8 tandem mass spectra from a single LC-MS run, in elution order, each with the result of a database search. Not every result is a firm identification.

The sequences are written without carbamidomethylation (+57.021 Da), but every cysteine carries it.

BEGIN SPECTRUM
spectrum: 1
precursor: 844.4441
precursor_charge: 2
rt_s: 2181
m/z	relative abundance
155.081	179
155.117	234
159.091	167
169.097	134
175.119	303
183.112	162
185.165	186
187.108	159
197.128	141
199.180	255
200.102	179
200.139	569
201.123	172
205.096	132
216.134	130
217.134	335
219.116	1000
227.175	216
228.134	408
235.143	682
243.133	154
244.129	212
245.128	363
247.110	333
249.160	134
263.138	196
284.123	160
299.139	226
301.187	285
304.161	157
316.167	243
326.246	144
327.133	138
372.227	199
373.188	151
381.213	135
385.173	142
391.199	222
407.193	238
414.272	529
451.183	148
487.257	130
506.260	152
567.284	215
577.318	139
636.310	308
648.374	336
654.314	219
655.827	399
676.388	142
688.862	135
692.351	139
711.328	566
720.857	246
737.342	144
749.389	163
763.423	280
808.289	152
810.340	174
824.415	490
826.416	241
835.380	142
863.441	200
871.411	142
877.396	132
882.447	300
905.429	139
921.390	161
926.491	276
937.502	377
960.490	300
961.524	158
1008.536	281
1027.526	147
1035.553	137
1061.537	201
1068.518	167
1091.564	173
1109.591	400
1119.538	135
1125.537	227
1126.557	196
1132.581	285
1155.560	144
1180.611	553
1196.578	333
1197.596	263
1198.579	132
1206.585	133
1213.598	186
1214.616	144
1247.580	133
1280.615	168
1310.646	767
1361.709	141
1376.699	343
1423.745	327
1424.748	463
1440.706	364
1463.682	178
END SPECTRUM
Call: YVSGVATAILGSGEFSK picked at isotope +2 [very high]
Chemical formula: C76H120N18O25
Intensity explained: 29%
Fragment assignments: 216.13 (y2-H2O+), 228.13 (int. GVA), 235.14 (a2+), 244.13 (int. VSG), 245.13 (b2-H2O+), 263.14 (b2+), 381.21 (y3+), 407.19 (b4+), 506.26 (b5+), 567.28 (y5+), 636.31 (y6-H2O+), 654.31 (y6+), 711.33 (y7+), 749.39 (b8+), 824.42 (y8+), 937.50 (y9+), 1008.54 (y10+), 1091.56 (y11-H2O+), 1109.59 (y11+), 1180.61 (y12+), 1423.75 (y15+), 1424.75 (y15+ isotope)

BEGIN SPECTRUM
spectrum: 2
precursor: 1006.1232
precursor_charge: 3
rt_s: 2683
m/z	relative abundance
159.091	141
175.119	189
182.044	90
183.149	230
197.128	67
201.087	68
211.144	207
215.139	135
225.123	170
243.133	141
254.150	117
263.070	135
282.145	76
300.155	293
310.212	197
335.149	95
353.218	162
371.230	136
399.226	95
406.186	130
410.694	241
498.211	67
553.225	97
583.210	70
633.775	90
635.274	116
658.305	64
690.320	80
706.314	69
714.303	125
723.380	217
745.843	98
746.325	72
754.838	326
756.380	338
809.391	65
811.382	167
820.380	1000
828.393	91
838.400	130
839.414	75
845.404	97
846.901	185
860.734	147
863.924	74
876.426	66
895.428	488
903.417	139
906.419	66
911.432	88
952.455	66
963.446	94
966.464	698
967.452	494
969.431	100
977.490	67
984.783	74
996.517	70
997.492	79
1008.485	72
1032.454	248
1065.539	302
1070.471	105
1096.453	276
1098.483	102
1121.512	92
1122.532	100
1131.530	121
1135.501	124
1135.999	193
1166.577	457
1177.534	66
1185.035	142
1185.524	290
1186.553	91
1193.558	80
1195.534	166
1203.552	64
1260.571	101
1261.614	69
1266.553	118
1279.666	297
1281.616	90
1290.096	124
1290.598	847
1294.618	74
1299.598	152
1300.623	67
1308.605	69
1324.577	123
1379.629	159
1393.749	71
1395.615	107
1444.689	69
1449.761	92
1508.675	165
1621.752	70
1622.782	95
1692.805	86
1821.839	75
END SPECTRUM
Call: DM[Oxidation]SQADFGRLEIELAEVEM[Dioxidation]PGLMACR [very low]; else DM[Oxidation]SQADFGRLEIELAEVEMPGLM[Dioxidation]ACR [very low]
Fragment assignments, taking the likeliest candidate: 175.12 (y1+), 263.07 (b2+), 282.15 (int. AEV-H2O), 300.16 (int. AEV), 335.15 (y2+), 406.19 (y3+), 633.78 (b11++), 690.32 (b12++), 745.84 (b13-H2O++), 746.33 (b13-NH3++), 754.84 (b13++), 811.38 (b14++), 838.40 (b15-NH3++), 846.90 (b15++), 911.43 (b16++), 952.46 (b17-NH3++), 1096.45 (y9+), 1098.48 (b19-NH3++), 1177.53 (y10-H2O+), 1195.53 (y10+), 1261.61 (y22-NH3++), 1266.55 (b11+), 1324.58 (y11+), 1379.63 (b12+), 1395.62 (y12+), 1508.68 (b13+), 1621.75 (b14+), 1692.81 (b15+), 1821.84 (b16+)

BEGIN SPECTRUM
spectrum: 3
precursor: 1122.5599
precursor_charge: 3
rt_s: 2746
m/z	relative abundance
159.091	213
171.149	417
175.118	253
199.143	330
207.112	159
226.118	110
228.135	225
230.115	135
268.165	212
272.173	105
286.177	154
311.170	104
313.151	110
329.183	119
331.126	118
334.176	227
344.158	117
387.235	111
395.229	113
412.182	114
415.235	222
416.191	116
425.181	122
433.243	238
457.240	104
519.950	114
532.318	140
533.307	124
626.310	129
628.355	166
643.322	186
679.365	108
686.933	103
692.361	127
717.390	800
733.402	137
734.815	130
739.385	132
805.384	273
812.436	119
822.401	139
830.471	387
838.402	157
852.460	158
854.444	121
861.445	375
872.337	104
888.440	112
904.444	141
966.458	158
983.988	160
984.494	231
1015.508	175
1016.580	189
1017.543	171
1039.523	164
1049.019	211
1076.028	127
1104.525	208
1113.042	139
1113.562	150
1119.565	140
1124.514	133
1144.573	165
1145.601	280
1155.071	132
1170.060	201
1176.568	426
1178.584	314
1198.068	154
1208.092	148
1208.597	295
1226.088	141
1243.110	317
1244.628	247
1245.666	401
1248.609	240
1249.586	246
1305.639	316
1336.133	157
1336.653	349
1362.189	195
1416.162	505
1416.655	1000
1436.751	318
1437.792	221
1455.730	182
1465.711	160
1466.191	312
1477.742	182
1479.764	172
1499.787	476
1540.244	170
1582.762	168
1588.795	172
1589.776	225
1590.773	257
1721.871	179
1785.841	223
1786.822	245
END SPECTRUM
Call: VVSFVCWELFEEQSADYKESVLPSSVTAR picked at isotope +3 [high]
Chemical formula: C151H228N36O49S
Intensity explained: 40%
Fragment assignments: 159.09 (Imm-W), 171.15 (a2+), 175.12 (y1+), 199.14 (b2+), 268.17 (b3-H2O+), 286.18 (b3+), 334.18 (int. VSF), 415.24 (b4-H2O+), 433.24 (b4+), 532.32 (b5+), 533.31 (y5+), 628.36 (y12-H2O++), 717.39 (y7+), 830.47 (y8+), 983.99 (y18++), 984.49 (y18++ isotope), 1016.58 (y10+), 1039.52 (y19-H2O++), 1113.04 (y20-H2O++), 1145.60 (y11+), 1170.06 (y21-NH3++), 1178.58 (y21++), 1243.11 (y22++), 1249.59 (b10-H2O+), 1336.13 (y23++), 1416.16 (y24++), 1416.66 (y24++ isotope), 1436.75 (y13+), 1465.71 (y25++), 1582.76 (y27++)

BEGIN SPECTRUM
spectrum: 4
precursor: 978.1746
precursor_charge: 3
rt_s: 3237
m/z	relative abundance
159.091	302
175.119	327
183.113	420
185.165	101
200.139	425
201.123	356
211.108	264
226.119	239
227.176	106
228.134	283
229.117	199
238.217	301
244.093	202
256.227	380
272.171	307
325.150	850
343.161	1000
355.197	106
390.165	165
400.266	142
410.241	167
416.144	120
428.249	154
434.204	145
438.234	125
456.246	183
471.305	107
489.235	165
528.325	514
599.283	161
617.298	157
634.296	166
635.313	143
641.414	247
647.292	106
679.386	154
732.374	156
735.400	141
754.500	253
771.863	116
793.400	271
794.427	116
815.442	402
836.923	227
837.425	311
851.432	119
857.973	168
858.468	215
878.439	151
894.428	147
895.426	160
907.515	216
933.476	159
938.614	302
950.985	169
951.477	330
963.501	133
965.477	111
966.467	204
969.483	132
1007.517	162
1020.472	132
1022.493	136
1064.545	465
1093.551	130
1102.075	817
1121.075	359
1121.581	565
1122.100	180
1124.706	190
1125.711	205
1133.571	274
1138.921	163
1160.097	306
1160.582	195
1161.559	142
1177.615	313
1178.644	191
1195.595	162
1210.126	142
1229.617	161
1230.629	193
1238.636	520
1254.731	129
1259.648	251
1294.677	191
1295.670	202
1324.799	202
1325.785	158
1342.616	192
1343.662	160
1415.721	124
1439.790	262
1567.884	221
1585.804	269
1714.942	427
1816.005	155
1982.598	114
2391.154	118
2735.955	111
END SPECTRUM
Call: EVNIGTDPYEVFQDAEWALLIGAKPR picked at isotope +1 [very high]
Chemical formula: C134H203N33O41
Intensity explained: 43%
Fragment assignments: 159.09 (Imm-W), 175.12 (y1+), 201.12 (a2+), 211.11 (b2-H2O+), 229.12 (b2+), 272.17 (y2+), 325.15 (b3-H2O+), 343.16 (b3+), 390.17 (int. PYE), 400.27 (y3+), 428.25 (a4+), 438.23 (b4-H2O+), 456.25 (b4+), 471.31 (y4+), 489.24 (int. PYEV), 528.33 (y5+), 641.41 (y6+), 754.50 (y7+), 857.97 (y15++), 858.47 (y15++ isotope), 907.52 (y16++), 938.61 (y9+), 963.50 (y17-NH3++), 1093.55 (y19-NH3++), 1102.08 (y19++), 1124.71 (y10+), 1125.71 (y10+ isotope), 1210.13 (y21++), 1229.62 (y22-H2O++), 1238.64 (y22++), 1324.80 (y12+), 1343.66 (y24-NH3++), 1439.79 (y13+), 1567.88 (y14+), 1714.94 (y15+)

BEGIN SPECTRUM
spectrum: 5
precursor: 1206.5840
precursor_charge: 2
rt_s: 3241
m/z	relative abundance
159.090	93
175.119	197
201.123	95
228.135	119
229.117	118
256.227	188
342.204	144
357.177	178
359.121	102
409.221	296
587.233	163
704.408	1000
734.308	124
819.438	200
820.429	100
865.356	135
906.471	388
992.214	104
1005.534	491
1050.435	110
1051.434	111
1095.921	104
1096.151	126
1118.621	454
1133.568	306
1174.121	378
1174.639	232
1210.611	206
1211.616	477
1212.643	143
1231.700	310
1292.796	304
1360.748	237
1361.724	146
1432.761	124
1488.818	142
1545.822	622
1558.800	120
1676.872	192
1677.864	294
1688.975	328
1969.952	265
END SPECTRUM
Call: DLQDDFMGGAEIIVSDPVVSFR picked at isotope +2 [very high]
Chemical formula: C106H164N26O36S
Intensity explained: 60%
Fragment assignments: 175.12 (y1+), 201.12 (a2+), 229.12 (b2+), 357.18 (b3+), 359.12 (int. QDD), 409.22 (y3+), 587.23 (b5+), 704.41 (y6+), 734.31 (b6+), 819.44 (y7+), 865.36 (b7+), 906.47 (y8+), 1005.53 (y9+), 1050.44 (b10+), 1051.43 (b10+ isotope), 1118.62 (y10+), 1231.70 (y11+), 1360.75 (y12+), 1488.82 (y14+), 1545.82 (y15+), 1676.87 (y16+), 1677.86 (y16+ isotope)

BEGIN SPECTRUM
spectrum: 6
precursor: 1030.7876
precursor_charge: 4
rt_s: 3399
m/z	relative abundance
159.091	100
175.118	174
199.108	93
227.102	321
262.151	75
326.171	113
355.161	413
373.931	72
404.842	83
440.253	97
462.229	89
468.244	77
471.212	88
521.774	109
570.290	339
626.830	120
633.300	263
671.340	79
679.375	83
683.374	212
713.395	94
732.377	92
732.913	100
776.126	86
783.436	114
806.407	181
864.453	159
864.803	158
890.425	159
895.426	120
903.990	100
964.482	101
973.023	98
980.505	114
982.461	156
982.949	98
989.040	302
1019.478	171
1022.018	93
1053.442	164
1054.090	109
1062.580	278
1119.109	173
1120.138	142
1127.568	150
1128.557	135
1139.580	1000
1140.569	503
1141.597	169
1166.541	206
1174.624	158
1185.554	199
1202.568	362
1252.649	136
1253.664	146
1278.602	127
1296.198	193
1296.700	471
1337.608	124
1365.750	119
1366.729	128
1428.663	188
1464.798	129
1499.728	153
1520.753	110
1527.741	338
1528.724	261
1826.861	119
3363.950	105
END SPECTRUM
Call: LGGAGLDVFENEPEVPEQLFGLENVVLLPHVGSGTVETR picked at isotope +2 [high]
Chemical formula: C184H289N47O60
Intensity explained: 56%
Fragment assignments: 175.12 (y1+), 199.11 (int. EP-CO), 227.10 (int. EP), 326.17 (int. PEV), 355.16 (int. PEQ), 468.24 (int. PEQL), 521.77 (y10++), 570.29 (y11++), 626.83 (y12++), 683.37 (b8+), 732.91 (y14++), 806.41 (y8+), 864.45 (y24+++), 903.99 (y17++), 989.04 (y19++), 1062.58 (y20++), 1119.11 (y21++), 1139.58 (y11+), 1174.62 (y22-NH3++), 1185.55 (b12-NH3+), 1202.57 (b12+), 1252.65 (y12+), 1296.20 (y24++), 1296.70 (y24++ isotope), 1365.75 (y13+), 1428.66 (b14+), 1464.80 (y14+), 1499.73 (a15+), 1527.74 (b15+)

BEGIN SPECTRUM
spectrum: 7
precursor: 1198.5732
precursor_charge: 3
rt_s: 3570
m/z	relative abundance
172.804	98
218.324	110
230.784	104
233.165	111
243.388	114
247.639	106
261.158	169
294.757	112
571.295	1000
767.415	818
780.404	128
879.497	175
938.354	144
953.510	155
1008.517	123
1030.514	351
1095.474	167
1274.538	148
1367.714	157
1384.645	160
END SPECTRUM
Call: FLLPASECEYTLN[Deamidated]SLLDELSTDQWPVPQGNR [low]; else FLLPASECEYTLNSLLDELSTDQWPVPQGNR picked at isotope +1 [very low]
Fragment assignments, taking the likeliest candidate: 233.17 (a2+), 261.16 (b2+), 571.30 (y5+), 767.42 (y7+), 953.51 (y8+), 1384.65 (y12+)

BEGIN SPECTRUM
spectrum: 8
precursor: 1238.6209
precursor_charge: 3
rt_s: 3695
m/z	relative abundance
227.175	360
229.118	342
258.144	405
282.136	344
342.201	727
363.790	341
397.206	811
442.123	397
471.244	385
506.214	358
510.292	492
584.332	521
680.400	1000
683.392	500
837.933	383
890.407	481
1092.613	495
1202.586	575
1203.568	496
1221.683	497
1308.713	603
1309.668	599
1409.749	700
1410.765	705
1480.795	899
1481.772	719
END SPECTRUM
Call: VEILEVGEEGM[Oxidation]PTEELAYNLATSEGEILGLLYSK picked at isotope +1 [high]
Chemical formula: C164H262N36O59S
Intensity explained: 56%
Fragment assignments: 227.18 (int. IL), 229.12 (b2+), 342.20 (b3+), 397.21 (y3+), 510.29 (y4+), 584.33 (b5+), 680.40 (y6+), 683.39 (b6+), 1092.61 (y10+), 1221.68 (y11+), 1308.71 (y12+), 1409.75 (y13+), 1480.80 (y14+)

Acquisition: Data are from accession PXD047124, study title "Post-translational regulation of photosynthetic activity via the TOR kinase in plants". This one is from Nicotiana benthamiana. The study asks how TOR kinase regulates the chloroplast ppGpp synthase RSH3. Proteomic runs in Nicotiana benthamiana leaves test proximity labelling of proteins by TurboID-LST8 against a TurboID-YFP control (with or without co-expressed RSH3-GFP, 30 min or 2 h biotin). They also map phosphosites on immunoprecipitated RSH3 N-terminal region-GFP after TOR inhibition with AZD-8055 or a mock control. The sample: material: leaf; treatment: biotin labelling; time: 2 h; extract: streptavidin enrichment of biotinylated proteins. Proteolysis: trypsin. MS2 spectra: HCD, acquired on Q Exactive.